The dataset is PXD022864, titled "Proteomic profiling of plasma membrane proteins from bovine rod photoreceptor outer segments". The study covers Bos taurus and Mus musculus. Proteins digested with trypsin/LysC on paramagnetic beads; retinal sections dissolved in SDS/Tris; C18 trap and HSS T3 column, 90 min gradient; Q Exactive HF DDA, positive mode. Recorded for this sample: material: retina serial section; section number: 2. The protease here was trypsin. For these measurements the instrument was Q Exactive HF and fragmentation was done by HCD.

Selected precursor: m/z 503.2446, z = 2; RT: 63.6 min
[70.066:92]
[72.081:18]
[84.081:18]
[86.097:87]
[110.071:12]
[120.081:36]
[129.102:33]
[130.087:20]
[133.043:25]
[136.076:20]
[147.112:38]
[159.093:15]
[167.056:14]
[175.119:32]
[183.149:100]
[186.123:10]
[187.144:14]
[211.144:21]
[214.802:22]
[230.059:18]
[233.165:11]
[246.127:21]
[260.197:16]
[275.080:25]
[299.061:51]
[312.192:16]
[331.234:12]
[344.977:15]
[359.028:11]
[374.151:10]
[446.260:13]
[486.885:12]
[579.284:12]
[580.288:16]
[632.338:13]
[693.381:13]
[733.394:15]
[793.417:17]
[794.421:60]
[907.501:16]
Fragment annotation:
72.081  imm V
84.081  imm K-NH3
86.097  imm L/I
129.102  y1-H2O
130.087  y1-NH3
133.043  a1
147.112  y1
159.093  imm W
260.197  y2
275.080  b2
331.234  y3
374.151  b3
446.260  y4
632.338  y5
Peptide: C[Carbamidomethyl]NVWDALK [confident, 99%]
PTMs: carbamidomethylation on C1 | Chemical formula: C44H68N12O13S | Error: -0.3 ppm | Intensity explained: 34% | Bonds covered: 6 of 7 | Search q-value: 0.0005 | Precursor neutral mass: 1004.475 Da | Residues whose order the peaks leave open: C1-N2